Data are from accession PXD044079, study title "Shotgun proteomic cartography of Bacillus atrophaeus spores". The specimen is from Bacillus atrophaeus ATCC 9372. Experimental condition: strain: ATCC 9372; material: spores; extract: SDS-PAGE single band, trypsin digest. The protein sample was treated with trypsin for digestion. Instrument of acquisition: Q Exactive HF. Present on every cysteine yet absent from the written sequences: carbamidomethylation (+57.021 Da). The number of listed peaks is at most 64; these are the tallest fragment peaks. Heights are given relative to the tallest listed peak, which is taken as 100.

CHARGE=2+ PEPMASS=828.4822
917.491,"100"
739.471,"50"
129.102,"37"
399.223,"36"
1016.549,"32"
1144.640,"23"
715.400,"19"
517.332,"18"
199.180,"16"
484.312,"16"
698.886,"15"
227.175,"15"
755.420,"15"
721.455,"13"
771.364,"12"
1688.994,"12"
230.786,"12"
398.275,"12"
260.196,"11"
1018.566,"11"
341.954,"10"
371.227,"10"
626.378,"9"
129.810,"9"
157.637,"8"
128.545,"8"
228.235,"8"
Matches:
* IIDGLKVPSTDKELK: 0.99
Molecular formula: C74H130N18O24
Monoisotopic mass: 1654.9505 Da
Error: -0.4 ppm
Protein match: Lipoprotein (BATR1942_13620, A0ABN3ZDF2)
Neutral mass: 1654.950 Da
Order not fixed by the main ion series: D3-G4, P8-D11, K12-E13
Annotation: {"917.491": "y8", "739.471": "b7", "129.102": "y1-H2O", "399.223": "b4", "1016.549": "y9", "1144.640": "y10", "715.400": "y13++", "517.332": "y4", "199.180": "a2", "698.886": "b13++", "227.175": "b2", "755.420": "b14++", "721.455": "b7-H2O", "398.275": "internal-GLKV", "260.196": "y2", "371.227": "y3-H2O"}